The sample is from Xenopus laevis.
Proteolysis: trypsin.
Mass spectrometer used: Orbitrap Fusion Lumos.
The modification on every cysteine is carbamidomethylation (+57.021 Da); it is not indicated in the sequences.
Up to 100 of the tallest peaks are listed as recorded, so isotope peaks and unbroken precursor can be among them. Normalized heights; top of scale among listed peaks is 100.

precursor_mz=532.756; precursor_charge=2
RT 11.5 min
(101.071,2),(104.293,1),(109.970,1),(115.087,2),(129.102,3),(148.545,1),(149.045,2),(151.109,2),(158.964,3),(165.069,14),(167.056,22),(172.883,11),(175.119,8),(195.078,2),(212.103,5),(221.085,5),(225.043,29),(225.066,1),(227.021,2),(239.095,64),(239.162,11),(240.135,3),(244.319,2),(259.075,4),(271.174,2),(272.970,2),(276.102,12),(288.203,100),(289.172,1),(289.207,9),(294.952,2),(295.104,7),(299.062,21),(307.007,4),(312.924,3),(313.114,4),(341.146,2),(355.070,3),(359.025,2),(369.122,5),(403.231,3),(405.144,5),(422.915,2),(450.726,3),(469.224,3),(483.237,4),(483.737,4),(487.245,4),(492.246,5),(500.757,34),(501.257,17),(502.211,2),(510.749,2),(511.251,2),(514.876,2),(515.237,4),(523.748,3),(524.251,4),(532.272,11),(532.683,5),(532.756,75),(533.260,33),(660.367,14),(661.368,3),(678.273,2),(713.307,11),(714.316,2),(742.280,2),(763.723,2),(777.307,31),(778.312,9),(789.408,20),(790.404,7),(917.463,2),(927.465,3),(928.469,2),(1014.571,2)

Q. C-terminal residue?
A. R (arginine).

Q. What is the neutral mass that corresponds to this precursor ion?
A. Evaluating 2 × (m/z − 1.00728) gives 1063.497 Da.

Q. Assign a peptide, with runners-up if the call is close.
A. M[Oxidation]QEKEDLR
Confidence in the match: 99%
Also possible: none

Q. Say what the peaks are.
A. 175.119 -> y1, 288.203 -> y2, 403.231 -> y3, 660.367 -> y5, 789.408 -> y6, 917.463 -> y7, 276.102 -> b2, 405.144 -> b3, 777.307 -> b6, 271.174 -> y2-NH3, 450.726 -> y7-NH3++, 212.103 -> b2-CH4SO, 259.075 -> b2-NH3, 341.146 -> b3-CH4SO, 713.307 -> b6-CH4SO, 500.757 -> precursor-CH4SO++, 523.748 -> precursor-H2O++, 532.756 -> precursor++, 502.211 -> int EKED, 101.071 -> immonium Q, 289.207 -> y2 isotope, 501.257 -> precursor-CH4SO++ isotope, 533.260 -> precursor++ isotope, 661.368 -> y5 isotope, 714.316 -> b6-CH4SO isotope, 778.312 -> b6 isotope, 790.404 -> y6 isotope

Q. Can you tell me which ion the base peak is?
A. The ion y2 gives the peak at m/z 288.203; it corresponds to the last 2 residues (LR), charge 1+.

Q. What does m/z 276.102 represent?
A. m/z 276.102 is labelled b2, which refers to the first 2 residues (MQ), charge 1+.

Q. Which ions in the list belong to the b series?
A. b2, b3 and b6.

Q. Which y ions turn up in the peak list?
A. y1, y2, y3, y5, y6 and y7.